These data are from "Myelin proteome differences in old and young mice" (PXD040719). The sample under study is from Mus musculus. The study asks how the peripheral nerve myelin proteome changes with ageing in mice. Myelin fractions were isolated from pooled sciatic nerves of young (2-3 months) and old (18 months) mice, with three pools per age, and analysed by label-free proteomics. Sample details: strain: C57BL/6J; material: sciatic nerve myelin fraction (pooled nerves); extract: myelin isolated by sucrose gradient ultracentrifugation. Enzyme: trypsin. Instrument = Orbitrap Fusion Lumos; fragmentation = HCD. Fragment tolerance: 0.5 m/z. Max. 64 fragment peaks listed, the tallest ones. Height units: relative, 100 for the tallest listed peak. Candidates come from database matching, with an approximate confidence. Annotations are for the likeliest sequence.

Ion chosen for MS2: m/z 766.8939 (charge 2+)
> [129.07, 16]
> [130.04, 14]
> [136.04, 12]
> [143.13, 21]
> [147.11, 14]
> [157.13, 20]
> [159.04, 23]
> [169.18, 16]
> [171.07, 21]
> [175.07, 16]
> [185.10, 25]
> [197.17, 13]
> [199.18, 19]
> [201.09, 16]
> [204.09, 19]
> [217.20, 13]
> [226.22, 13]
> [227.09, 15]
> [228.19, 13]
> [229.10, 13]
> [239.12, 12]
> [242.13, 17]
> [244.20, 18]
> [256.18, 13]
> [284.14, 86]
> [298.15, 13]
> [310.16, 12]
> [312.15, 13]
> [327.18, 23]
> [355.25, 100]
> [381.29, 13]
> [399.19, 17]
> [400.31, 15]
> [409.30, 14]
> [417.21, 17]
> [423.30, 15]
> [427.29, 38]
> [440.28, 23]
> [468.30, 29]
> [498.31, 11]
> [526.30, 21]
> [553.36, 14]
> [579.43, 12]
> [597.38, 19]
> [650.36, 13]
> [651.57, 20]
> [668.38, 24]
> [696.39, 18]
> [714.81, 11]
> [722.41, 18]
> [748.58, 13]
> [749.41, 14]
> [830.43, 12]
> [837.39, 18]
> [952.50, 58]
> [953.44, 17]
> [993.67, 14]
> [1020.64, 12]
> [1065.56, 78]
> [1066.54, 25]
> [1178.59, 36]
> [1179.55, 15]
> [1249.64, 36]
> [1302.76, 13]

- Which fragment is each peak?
  y1 +K = 147.11 | y2 +G = 204.09 | y4 +NV = 417.21 | y6 +CM = 651.57 | y7 +A = 722.41 | y8 +D = 837.39 | y9 +D = 952.50 | y10 +L = 1065.56 | y11 +I = 1178.59 | y12 +A = 1249.64 | b2 +GI = 171.07 | b3 +I = 284.14 | b4 +A = 355.25 | b5 +I = 468.30 | b7 +LD = 696.39 | y1-H2O = 129.07 | y4-H2O = 399.19 | a2 = 143.13 | a3 = 256.18 | a4 = 327.18 | a5 = 440.28 | a6 = 553.36 | y9+i = 953.44 | y10+i = 1066.54 | y11+i = 1179.55

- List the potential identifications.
  * GIIAILDDACMNVGK, confident

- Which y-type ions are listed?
  y1, y2, y4, y6, y7, y8, y9, y10, y11 and y12.

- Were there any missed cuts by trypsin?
  It has none.

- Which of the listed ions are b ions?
  b2, b3, b4, b5 and b7.

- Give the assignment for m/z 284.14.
  For m/z 284.14, the assignment is b3: the first 3 residues (GII), charge 1+.